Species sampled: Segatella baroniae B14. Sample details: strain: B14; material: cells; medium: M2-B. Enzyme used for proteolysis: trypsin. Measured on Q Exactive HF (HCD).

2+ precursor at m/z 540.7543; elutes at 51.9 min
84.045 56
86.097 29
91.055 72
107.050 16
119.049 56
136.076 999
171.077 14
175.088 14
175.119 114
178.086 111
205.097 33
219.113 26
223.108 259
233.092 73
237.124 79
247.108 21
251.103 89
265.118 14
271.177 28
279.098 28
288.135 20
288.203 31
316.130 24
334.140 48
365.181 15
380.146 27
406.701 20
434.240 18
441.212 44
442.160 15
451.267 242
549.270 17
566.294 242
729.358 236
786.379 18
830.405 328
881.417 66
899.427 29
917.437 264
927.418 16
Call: YSTYDYLR 0.99
Modifications: none
Precursor error: +1.5 ppm
Intensity explained: 85%
Cleavages seen: 7 of 7
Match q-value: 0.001
From protein: Sialic acid-specific 9-O-acetylesterase (PBR_0354, D8DY05)
Taxon: Segatella baroniae
Neutral mass: 1079.494 Da
Order taken from the database: none
Fragment assignments: 86.097 Imm-L/I, 136.076 Imm-Y, 175.119 y1, 223.108 a2, 233.092 b2-H2O, 237.124 internal TY-CO, 247.108 internal TY-H2O, 251.103 b2, 265.118 internal TY, 271.177 y2-NH3, 279.098 internal YD, 288.203 y2, 334.140 b3-H2O, 365.181 y5++, 380.146 internal TYD, 406.701 y6-H2O++, 434.240 y3-NH3, 442.160 internal YDY, 451.267 y3, 549.270 y4-NH3, 566.294 y4, 729.358 y5, 830.405 y6, 899.427 y7-H2O, 917.437 y7